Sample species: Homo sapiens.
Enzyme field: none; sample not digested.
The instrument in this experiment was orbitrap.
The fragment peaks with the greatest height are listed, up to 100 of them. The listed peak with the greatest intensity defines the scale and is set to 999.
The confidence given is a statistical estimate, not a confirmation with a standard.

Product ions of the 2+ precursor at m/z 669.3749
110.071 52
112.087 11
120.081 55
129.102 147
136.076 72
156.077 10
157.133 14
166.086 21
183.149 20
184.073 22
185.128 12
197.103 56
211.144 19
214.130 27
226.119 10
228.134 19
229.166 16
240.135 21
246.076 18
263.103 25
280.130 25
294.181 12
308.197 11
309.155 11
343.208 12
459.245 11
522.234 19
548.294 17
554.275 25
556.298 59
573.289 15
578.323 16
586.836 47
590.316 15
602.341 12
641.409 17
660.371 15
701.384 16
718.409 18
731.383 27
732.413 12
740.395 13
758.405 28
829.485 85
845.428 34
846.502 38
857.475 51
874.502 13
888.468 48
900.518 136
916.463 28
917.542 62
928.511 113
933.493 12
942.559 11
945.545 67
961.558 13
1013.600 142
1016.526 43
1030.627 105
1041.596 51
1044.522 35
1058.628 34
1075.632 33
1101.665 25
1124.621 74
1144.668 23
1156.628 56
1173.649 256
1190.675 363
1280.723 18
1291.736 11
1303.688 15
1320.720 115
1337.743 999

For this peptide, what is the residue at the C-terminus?
Phenylalanine, F.

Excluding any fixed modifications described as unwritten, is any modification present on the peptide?
No.

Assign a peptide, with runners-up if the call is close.
GRYGRKGVAINF - 99%

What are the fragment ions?
precursor = 1337.743 | b9-NH3 = 928.511 | a10 = 1030.627 | y10 = 1124.621 | immonium Y = 136.076 | b9 = 945.545 | a9 = 917.542 | b2-NH3 = 197.103 | immonium F = 120.081 | b10-NH3 = 1041.596 | b8-NH3 = 857.475 | b11²⁺ = 586.836 | a8 = 846.502 | b10 = 1058.628 | b7-NH3 = 758.405 | b2 = 214.130 | y2 = 280.130 | y2-NH3 = 263.103 | y1 = 166.086 | internal GVA = 228.134 | y11 = 1280.723 | b6 = 718.409 | b11-NH3²⁺ = 578.323 | b6-NH3 = 701.384 | b5 = 590.316 | b5-NH3 = 573.289 | precursor-H2O²⁺ = 660.371 | b8 = 874.502 | y9 = 961.558 | immonium R-NH3 = 112.087